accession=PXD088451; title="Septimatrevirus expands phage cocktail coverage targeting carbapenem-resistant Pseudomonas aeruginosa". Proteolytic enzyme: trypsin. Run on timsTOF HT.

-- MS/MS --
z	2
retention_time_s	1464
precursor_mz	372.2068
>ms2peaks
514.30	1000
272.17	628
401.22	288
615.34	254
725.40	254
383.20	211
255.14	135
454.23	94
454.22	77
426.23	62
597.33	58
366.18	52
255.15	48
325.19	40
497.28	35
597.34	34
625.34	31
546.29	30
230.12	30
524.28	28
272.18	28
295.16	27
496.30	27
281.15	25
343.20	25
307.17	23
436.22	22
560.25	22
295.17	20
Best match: AGTLEPR
P(correct): 98%
Modifications: none
Formula: C31H54N10O11
Precursor error: +2.3 ppm
Matched intensity: 77%
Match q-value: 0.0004
Measured neutral mass: 742.399 Da
Order taken from the database: A1-G2, P6-R7
Peaks accounted for:
b3: 230.12
y2-NH3: 255.14
y2: 272.17
b4-H2O: 325.19
b4: 343.20
y3-H2O: 383.20
y3: 401.22
b5-H2O: 454.23
y4-H2O: 496.30
y4: 514.30
y5-H2O: 597.33
y5: 615.34